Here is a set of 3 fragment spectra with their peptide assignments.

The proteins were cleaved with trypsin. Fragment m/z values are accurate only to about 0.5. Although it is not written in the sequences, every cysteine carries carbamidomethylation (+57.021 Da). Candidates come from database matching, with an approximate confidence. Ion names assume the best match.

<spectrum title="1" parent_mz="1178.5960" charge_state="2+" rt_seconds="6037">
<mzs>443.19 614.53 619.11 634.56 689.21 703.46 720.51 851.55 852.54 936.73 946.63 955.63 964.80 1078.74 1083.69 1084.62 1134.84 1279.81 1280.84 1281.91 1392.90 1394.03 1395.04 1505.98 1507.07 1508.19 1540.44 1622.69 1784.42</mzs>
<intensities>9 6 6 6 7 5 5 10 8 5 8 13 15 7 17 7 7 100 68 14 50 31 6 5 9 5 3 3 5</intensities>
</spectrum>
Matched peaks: {"634.56": "y5", "955.63": "y8", "1083.69": "y10", "1279.81": "y12", "1392.90": "y13", "1505.98": "y14", "720.51": "b6", "851.55": "b7", "964.80": "b8", "703.46": "b6-17", "946.63": "b8-18", "936.73": "a8", "1084.62": "y10 iso1", "1280.84": "y12 iso1", "1394.03": "y13 iso1"}
Best match: LAMQEFMILPVGASSFKEAMR
Conf.: 90%
Other contenders: n/a
Chemical formula: C105H170N26O29S3 | Calculated mass: 2355.1789 Da | Explained intensity: 78% | Backbone bonds with an ion: 7 of 20 | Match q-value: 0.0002 | Observed mass: 2355.177 Da

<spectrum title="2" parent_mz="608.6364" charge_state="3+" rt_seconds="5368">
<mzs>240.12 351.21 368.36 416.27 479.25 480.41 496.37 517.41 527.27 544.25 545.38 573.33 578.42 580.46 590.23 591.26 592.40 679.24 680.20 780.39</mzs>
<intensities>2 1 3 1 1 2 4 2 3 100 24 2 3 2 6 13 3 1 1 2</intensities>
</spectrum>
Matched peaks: {"496.37": "b4", "544.25": "b9(2+)"}
Best match: ELPRGYWGQGTTLTASS
Conf.: 90%
Other contenders: n/a
Chemical formula: C80H122N22O27 | Calculated mass: 1822.8850 Da | Explained intensity: 59% | Backbone bonds with an ion: 2 of 16 | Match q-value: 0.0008 | Observed mass: 1822.887 Da

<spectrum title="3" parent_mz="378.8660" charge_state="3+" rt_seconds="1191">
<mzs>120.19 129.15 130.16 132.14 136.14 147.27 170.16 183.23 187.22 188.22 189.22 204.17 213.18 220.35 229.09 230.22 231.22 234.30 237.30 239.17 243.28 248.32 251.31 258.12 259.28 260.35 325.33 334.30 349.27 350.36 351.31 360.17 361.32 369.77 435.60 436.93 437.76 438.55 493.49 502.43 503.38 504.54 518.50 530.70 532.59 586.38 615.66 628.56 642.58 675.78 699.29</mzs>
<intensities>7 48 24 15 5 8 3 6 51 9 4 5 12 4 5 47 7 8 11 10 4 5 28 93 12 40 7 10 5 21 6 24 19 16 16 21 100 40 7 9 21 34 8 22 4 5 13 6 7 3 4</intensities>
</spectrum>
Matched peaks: {"147.27": "y1", "260.35": "y2", "503.38": "b4", "129.15": "y1-18"}
Best match: KMDKDGEALK
Conf.: 95%
Other contenders: n/a
Chemical formula: C47H83N13O17S | Calculated mass: 1133.5751 Da | Explained intensity: 13% | Backbone bonds with an ion: 3 of 9 | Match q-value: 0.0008 | Observed mass: 1133.576 Da